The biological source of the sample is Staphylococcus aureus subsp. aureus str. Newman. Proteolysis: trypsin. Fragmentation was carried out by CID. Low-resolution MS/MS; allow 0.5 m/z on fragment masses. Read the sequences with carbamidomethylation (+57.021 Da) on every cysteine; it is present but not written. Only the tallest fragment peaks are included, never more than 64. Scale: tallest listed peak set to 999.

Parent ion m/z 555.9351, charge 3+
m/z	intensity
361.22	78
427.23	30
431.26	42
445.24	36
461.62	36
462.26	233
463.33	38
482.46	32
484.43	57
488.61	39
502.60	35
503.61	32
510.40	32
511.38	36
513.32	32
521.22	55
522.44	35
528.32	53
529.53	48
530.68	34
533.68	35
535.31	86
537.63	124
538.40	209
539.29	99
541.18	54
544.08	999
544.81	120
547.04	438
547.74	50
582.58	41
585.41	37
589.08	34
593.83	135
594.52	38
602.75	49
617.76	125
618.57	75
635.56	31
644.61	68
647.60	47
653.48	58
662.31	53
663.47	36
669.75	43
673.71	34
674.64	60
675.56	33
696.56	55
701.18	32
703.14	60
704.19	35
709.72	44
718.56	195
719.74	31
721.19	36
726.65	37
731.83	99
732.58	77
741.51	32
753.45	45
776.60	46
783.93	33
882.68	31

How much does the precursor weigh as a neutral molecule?
Neutral mass: 1664.783 Da; formula: (m/z − 1.00728) × 3.

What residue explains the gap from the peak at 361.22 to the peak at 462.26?
The gap amounts to 101.04; the matching residue is threonine (T) at residue mass 101.05.

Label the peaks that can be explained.
361.22 y3, 462.26 y4, 463.33 y4 M+1, 593.83 b11-H2O^2+, 662.31 y6, 718.56 y13^2+

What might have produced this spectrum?
VMSFHSDLSTVTGER
Probability: 0.99

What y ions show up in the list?
y3, y4, y6 and y13.